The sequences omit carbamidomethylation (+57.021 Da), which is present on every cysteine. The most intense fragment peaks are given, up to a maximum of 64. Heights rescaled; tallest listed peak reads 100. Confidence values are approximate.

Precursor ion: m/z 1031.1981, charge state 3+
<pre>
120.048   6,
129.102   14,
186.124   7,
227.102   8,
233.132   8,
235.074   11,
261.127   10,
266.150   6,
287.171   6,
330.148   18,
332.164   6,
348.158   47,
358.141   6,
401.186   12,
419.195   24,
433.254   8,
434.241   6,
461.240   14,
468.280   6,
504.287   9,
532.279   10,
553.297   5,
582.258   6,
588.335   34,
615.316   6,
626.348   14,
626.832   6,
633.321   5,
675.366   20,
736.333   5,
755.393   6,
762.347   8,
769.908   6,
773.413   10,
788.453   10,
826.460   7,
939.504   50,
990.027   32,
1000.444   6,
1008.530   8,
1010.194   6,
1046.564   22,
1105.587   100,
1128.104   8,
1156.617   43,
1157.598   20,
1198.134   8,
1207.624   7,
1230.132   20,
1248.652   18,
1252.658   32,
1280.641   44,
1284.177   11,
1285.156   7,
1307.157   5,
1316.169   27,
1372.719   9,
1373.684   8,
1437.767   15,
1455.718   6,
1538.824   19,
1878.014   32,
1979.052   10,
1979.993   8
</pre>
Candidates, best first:
1. ISMLATM(+31.99)GYITPEITGKFPGYLSP(+15.99)SAGLK (prob. 40%)
Peaks accounted for: y1-H2O (129.102); int. GK (186.124); int. PE (227.102); int. TGK (287.171); b3 (332.164); int. TGKF (434.241); y11++ (553.297); y6 (588.335); int. PEITGK (626.348); y12++ (626.832); y7 (675.366); b7-H2O (762.347); y15++ (769.908); y8 (788.453); y16++ (826.460); y18++ (939.504); y19++ (990.027); b9 (1000.444); y10 (1008.530); y20++ (1046.564); y11 (1105.587); y21++ (1128.104); y22++ (1156.617); y12 (1252.658); y14 (1437.767); y15 (1538.824); y18 (1878.014); y19 (1979.052)

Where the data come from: The digestion used trypsin. Fragmentation technique: HCD.